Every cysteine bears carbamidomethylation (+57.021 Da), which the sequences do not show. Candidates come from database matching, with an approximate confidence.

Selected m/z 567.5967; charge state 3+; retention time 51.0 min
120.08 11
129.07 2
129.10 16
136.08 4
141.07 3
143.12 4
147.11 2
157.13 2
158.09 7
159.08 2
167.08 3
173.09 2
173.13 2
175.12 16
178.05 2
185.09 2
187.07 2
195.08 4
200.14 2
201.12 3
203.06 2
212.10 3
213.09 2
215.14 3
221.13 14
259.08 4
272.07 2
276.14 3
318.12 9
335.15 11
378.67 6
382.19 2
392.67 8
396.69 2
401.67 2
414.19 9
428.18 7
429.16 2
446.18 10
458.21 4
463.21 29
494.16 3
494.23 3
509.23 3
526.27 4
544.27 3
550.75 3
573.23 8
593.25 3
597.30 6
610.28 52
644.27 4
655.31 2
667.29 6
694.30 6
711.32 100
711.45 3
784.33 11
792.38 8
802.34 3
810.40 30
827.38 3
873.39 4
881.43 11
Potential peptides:
1. EM(+15.99)KADAGTAVTFQCR (0.99)
Calculated monoisotopic mass: 1699.7658 Da
Precursor error: +1.5 ppm
Intensity explained: 71%
Source protein: Cartilage intermediate layer protein 2 (CILP2, Q8IUL8)
Residues: 1091-1105
Taxon: Homo sapiens
Order not fixed by the main ion series: E1-T8
Fragment annotation: 175.12 is y1, 335.15 is y2, 463.21 is y3, 610.28 is y4, 711.32 is y5, 810.40 is y6, 881.43 is y7, 158.09 is y1-NH3, 318.12 is y2-NH3, 446.18 is y3-NH3, 593.25 is y4-NH3, 694.30 is y5-NH3, 792.38 is y6-H2O, 396.69 is y6-H2O(2+), 213.09 is b2-CH4SO, 259.08 is b2-H2O, 458.21 is b4-H2O, 573.23 is b5-H2O, 644.27 is b6-H2O, 655.31 is b7-CH4SO, 802.34 is b8-H2O, 401.67 is b8-H2O(2+), 827.38 is b9-CH4SO, 129.07 is AG internal, 141.07 is GT-H2O internal, 159.08 is GT internal, 173.09 is TA internal, 173.13 is VT-CO internal, 187.07 is AD internal, 200.14 is KA internal, 201.12 is VT internal, 276.14 is M(+15.99)K internal, 120.08 is imm(F)

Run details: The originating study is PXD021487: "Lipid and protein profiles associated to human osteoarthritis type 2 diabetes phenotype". Taxon: Homo sapiens. Human articular cartilage from osteoarthritis patients with or without type 2 diabetes was profiled to find protein (and lipid) differences linked to the metabolic osteoarthritis/diabetes phenotype. The proteomic part uses label-free shotgun LC-MS/MS of cartilage digests. Protein cleavage by trypsin. MS/MS on Q Exactive, fragmentation by HCD.